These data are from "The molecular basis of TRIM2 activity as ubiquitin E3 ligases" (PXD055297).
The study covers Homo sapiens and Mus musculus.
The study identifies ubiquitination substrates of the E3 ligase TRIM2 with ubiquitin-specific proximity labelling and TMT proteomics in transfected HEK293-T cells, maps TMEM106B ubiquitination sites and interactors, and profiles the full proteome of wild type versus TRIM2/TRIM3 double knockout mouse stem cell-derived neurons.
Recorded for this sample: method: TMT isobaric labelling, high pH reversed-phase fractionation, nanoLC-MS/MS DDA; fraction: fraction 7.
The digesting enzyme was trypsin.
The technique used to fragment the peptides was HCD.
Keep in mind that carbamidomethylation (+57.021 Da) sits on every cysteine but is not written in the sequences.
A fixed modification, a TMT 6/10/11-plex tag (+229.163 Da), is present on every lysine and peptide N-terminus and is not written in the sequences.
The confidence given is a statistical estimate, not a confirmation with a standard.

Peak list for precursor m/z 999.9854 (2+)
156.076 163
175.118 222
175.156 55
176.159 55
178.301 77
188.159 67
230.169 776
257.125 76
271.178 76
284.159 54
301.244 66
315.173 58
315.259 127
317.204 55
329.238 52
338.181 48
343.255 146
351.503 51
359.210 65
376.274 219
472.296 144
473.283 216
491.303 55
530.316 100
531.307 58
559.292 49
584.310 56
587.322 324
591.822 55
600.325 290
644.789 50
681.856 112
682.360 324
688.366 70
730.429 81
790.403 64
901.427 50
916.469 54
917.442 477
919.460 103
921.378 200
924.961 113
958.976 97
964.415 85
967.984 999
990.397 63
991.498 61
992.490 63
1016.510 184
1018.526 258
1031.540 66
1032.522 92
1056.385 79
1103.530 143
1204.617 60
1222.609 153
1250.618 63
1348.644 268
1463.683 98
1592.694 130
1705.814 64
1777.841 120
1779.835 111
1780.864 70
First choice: LEDTNDVSFM(ox)EGGALR, confident, 99%
Formula: C81[13C]4H136N21[15N]O31S; Calculated monoisotopic mass: 1997.9567 Da; Error: -0.2 ppm; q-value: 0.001; Observed mass: 1997.956 Da
Identified fragments: p-64(2+) (967.984), whole tag (230.169), b6 (917.442), b3 (587.322), y13-64 (1348.644), y10-64 (1018.526), y1 (175.118), y5 (473.283), b7 (1016.510), a9 (1222.609), b1 (343.255), b2 (472.296), b8 (1103.530), a1 (315.259), y9-64 (919.460), y14-64 (1463.683), y2-17 (271.178), b4 (688.366), b9 (1250.618), y6-18 (584.310)